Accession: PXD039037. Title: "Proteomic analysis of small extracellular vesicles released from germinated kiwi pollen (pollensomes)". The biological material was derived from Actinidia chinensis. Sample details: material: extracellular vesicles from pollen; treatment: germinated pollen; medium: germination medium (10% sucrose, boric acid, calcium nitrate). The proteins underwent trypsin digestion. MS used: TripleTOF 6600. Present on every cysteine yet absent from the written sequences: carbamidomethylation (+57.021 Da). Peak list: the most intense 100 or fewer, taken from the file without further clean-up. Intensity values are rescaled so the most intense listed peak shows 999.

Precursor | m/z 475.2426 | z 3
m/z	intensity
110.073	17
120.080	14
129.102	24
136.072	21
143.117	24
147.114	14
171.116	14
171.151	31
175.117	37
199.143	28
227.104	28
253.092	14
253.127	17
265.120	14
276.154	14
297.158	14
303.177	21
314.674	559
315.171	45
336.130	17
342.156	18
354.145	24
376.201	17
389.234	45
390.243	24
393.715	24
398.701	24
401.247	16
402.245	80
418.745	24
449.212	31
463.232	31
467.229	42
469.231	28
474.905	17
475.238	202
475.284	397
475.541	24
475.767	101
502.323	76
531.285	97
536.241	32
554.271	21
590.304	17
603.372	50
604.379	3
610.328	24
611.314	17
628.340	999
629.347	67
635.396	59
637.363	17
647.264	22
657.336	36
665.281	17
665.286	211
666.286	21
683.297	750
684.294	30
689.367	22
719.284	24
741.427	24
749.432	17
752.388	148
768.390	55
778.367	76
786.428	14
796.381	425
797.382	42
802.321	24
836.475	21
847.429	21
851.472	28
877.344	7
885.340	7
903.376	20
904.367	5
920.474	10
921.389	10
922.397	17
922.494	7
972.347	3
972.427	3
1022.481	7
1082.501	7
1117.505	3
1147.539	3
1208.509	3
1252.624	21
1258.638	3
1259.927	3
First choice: DHTLSELPEVQR
Conf.: 99%
Modified residues: none; Molecular formula: C60H98N18O22; Calculated mass: 1422.7103 Da; Error: -3.0 ppm; Matched intensity: 66%; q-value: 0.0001; From protein: Alkaline/neutral invertase (CEY00_Acc15916, A0A2R6QP24); Observed mass: 1422.706 Da; Residues whose order the peaks leave open: D1-H2, S5-E6
Labelled peaks:
mz,ion
628.34,y5
683.30,b6
314.67,y5++
796.38,b7
665.29,b6-H2O
531.29,y4
402.25,y3
778.37,b7-H2O
629.35,y5 isotope
768.39,a7
467.23,b4
797.38,b7 isotope
175.12,y1
536.24,b5-H2O
449.21,b4-H2O
684.29,b6 isotope
227.10,int PE
469.23,parent-H2O+++
354.15,b3
398.70,b7++
741.43,y6
610.33,y5-H2O
303.18,y2
666.29,b6-H2O isotope
342.16,b6++
110.07,imm(H)
336.13,b3-H2O
611.31,y5-NH3
253.09,b2
1022.48,b9